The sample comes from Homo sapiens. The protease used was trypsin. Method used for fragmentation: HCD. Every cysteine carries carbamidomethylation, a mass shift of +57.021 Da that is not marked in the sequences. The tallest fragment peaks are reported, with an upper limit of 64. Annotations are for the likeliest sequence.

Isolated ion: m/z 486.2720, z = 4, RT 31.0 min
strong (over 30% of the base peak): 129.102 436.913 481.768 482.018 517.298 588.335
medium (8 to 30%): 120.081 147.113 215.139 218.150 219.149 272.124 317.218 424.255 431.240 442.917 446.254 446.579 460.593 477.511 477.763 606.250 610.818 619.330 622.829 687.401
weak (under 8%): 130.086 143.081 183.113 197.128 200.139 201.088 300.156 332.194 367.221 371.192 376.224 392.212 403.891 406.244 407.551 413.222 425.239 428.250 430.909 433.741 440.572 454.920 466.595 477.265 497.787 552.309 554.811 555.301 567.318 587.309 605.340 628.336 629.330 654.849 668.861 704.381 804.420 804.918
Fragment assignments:
- 147.113: y1 +K
- 218.150: y2 +A
- 317.218: y3 +V
- 517.298: y5 +AE
- 588.335: y6 +A
- 687.401: y7 +V
- 587.309: y11^2
- 622.829: y12^2 +A
- 567.318: y16^3
- 628.336: b11^2
- 129.102: y1-H2O
- 130.086: y1-NH3
- 200.139: y2-H2O
- 428.250: y4-H2O
- 424.255: b4-H2O
- 425.239: b4-NH3
- 552.309: b5-H2O
- 376.224: b7-H2O^2
- 433.741: b8-H2O^2
- 497.787: b9-H2O^2
- 554.811: b10-H2O^2
- 555.301: b10-NH3^2
- 619.330: b11-H2O^2
- 668.861: b12-H2O^2
- 704.381: b13-H2O^2
- 804.420: b15-H2O^2
- 804.918: b15-NH3^2
- 215.139: a2
- 481.768: prec-H2O^4
- 482.018: prec-NH3^4
- 143.081: int(AA)
- 201.088: int(AE)
- 272.124: int(AAE)
- 300.156: int(EVA)
- 371.192: int(EVAA)
Candidate sequences:
1) ELKAQKADKNEVAAEVAK [confident]
Modifications: none | Molecular formula: C83H144N24O29 | Precursor error: +3.0 ppm | Matched intensity: 62% | Bonds covered: 9 of 17 | Protein match: Methionine--tRNA ligase, cytoplasmic (MARS1, P56192) | Protein's organism: Homo sapiens | Order not shown by the fragments: E1-L2, K3-K6, D8-E11, A14-E15